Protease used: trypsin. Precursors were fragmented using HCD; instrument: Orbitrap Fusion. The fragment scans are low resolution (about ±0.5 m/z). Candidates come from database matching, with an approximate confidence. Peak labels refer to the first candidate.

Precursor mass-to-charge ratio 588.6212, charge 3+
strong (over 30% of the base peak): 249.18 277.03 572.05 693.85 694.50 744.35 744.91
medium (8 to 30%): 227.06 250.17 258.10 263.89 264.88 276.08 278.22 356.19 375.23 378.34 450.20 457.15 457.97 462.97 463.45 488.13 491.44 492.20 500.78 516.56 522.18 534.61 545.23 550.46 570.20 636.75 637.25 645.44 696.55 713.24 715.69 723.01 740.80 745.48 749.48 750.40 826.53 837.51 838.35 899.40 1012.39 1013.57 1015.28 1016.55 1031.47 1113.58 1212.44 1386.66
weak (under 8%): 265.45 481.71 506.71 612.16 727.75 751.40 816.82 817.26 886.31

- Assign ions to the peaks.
  y2 = 276.08 | y3 = 375.23 | y6 = 750.40 | y7 = 837.51 | y9 = 1031.47 | y9++ = 516.56 | y11++ = 645.44 | y12 = 1386.66 | y12++ = 693.85 | y12+++ = 462.97 | y13++ = 744.35 | b2 = 277.03 | b3 = 378.34 | y2-H2O = 258.10 | y14-H2O++ = 816.82 | a2 = 249.18 | b4-H2O or y12-H2O+++ = 457.15 | y4 or y8++ = 488.13 | y6 iso1 = 751.40

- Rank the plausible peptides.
  IYTPEEGHSFDIVEK 99%